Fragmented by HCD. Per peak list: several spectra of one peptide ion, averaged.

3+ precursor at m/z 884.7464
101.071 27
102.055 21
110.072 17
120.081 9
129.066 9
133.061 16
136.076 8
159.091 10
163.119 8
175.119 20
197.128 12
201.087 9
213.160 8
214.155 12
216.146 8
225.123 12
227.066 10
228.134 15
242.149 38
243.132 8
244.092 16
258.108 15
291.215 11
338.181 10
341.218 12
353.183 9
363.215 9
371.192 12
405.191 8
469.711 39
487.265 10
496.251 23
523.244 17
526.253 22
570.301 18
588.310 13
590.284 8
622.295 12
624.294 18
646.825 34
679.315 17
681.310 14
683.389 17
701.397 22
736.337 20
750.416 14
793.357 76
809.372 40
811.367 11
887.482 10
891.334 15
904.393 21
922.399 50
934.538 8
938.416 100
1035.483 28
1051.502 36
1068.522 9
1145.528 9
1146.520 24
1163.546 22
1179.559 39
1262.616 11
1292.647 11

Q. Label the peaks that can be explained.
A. 175.12 is y1 +R | 338.18 is y2 +Y | 496.25 is y4 +GT | 891.33 is y9 | 216.15 is b1 +[iTRAQ4plex]-A | 363.22 is b2 +F | 523.24 is b3 +C[Carbamidomethyl] | 624.29 is b4 +T | 681.31 is b5 +G | 809.37 is b6 +Q | 938.42 is b7 +E | 1051.50 is b8 +L | 1179.56 is b9 +Q | 1292.65 is b10 +L | 622.30 is y6-98 | 679.32 is y7-98 | 736.34 is y8-98 | 793.36 is y9-98 | 1035.48 is y11-98 | 1163.55 is y12-98 | 1262.62 is y13-98 | 213.16 is int(LV) | 214.16 is int(LQ-28) | 225.12 is int(EL-18) | 228.13 is int(VQ) | 242.15 is int(LQ) | 243.13 is int(EL) | 244.09 is int(EGG) | 258.11 is int(QE) | 341.22 is int(QLV) | 353.18 is int(QEL-18) | 371.19 is int(QEL) | 101.07 is Q immonium | 102.06 is E immonium | 120.08 is F immonium | 136.08 is Y immonium

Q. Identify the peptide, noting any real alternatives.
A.
- [iTRAQ4plex]-AFC[Carbamidomethyl]TGQELQLVQLEGGGGS[Phospho]GTYR - 0.95

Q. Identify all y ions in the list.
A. y1, y2, y4 and y9.